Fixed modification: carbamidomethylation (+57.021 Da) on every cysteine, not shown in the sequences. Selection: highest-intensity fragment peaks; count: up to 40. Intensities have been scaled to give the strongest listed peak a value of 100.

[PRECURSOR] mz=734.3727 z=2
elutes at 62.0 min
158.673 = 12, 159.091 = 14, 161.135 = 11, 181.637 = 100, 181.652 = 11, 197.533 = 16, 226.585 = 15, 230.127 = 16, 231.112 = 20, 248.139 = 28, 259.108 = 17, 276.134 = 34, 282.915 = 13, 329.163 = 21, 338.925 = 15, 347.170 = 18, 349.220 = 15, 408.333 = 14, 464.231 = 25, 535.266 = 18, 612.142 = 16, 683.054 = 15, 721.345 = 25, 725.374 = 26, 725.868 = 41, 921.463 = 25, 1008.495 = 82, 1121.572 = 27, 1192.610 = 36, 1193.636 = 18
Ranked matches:
1. QFAISTVWAWMK (almost certain)
Modified residues: none
Mass error: -4.9 ppm
Share of listed intensity explained: 59%
Protein: V-type proton ATPase subunit d (VMA6, P32366)
Taxon: Saccharomyces cerevisiae
Order not shown by the fragments: Q1-F2, T6-V7, W10-K12
Fragment annotation: y8+ at 1008.495 | parent-NH3++ at 725.868 | y10+ at 1192.610 | b2+ at 276.134 | a2+ at 248.139 | y9+ at 1121.572 | parent-H2O++ at 725.374 | y3+ at 464.231 | y5+ at 721.345 | y7+ at 921.463 | b3-H2O+ at 329.163 | y4+ at 535.266 | b3+ at 347.170 | b2-NH3+ at 259.108 | Imm-W at 159.091

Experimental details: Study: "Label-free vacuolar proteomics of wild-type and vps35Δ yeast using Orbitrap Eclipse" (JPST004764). The sample under study is from Saccharomyces cerevisiae. Sample details: strain: BY4741; material: isolated vacuoles; genotype: wild type; time: stationary phase. Digestion: trypsin. Spectra were recorded on Orbitrap Eclipse using HCD fragmentation.